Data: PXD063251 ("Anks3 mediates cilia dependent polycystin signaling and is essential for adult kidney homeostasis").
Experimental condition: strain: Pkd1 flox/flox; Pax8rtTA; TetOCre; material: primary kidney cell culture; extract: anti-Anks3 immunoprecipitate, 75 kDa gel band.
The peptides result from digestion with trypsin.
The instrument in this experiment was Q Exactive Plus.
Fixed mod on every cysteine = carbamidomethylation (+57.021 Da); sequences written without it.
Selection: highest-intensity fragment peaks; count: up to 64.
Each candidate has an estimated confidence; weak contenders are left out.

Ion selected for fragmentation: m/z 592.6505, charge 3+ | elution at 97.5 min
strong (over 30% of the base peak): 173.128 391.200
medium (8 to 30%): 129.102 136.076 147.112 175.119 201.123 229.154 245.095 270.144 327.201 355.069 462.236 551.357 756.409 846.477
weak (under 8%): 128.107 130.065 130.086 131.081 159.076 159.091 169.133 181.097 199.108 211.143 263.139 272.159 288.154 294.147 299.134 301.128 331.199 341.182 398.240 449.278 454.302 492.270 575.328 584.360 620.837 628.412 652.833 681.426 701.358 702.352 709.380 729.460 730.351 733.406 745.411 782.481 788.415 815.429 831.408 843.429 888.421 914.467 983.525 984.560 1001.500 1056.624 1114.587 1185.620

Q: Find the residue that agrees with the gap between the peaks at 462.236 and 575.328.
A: They sit 113.092 apart, and that matches leucine or isoleucine (L/I) (residue mass 113.084).

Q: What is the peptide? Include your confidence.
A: SLSALSAYHTGLIAPM(ox)K (confidence 99%)

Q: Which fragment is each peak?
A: 173.128 is a2; 391.200 is y3; 201.123 is b2; 327.201 is y3-CH4SO; 129.102 is y1-H2O; 136.076 is imm Y; 462.236 is y4; 846.477 is y8; 270.144 is b3-H2O; 756.409 is y15-CH4SO++; 147.112 is y1; 245.095 is internal-PM(ox); 341.182 is b4-H2O; 159.076 is internal-SA; 652.833 is y12++; 294.147 is y2; 788.415 is y15++; 983.525 is y9; 130.086 is y1-NH3; 398.240 is y4-CH4SO; 620.837 is y12-CH4SO++; 288.154 is b3; 709.380 is y13++; 575.328 is y5; 815.429 is b16++; 272.159 is internal-LSA; 131.081 is internal-SA-CO; 492.270 is y9++; 301.128 is internal-YH; 681.426 is y7-CH4SO

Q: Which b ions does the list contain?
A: b2, b3 and b16.